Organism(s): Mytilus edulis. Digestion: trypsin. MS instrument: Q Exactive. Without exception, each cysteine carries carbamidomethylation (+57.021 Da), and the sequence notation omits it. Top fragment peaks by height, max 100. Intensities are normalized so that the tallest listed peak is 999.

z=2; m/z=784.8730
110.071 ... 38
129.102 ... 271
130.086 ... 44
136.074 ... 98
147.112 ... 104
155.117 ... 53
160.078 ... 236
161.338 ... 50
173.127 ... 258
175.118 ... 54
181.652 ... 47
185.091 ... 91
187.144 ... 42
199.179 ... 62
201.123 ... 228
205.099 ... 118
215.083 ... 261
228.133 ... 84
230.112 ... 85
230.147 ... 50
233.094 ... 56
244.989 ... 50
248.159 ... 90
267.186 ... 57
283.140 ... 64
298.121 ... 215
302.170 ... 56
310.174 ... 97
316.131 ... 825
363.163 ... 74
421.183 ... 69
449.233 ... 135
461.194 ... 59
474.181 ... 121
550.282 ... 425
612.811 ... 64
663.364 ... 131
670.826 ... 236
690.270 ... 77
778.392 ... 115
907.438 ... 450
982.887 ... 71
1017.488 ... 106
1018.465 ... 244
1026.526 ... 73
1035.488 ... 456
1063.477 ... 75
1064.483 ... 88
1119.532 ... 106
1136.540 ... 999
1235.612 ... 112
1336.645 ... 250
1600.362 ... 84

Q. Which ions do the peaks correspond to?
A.
y1 +K	147.11
y2 +T	248.16
y4 +SN	449.23
y5 +T	550.28
y6 +I	663.36
y7 +D	778.39
y8 +E	907.44
y9 +Q	1035.49
y10 +T	1136.54
y11 +V	1235.61
y12 +T	1336.65
b2 +MT	233.09
y1-18	129.10
y1-17	130.09
y2-18	230.15
y9-18	1017.49
y9-17	1018.47
b2-18	215.08
b3-18	316.13
a2	205.10
internal-TV-28	173.13
internal-TV	201.12
internal-TQ	230.11
internal-TTV	302.17
internal-TQED	474.18

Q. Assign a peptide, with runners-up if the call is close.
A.
#1 MTTVTQEDITSNTK: firm, 99%

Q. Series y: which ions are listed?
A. y1, y2, y4, y5, y6, y7, y8, y9, y10, y11 and y12.

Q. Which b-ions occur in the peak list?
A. b2.

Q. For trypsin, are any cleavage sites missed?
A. No site was missed.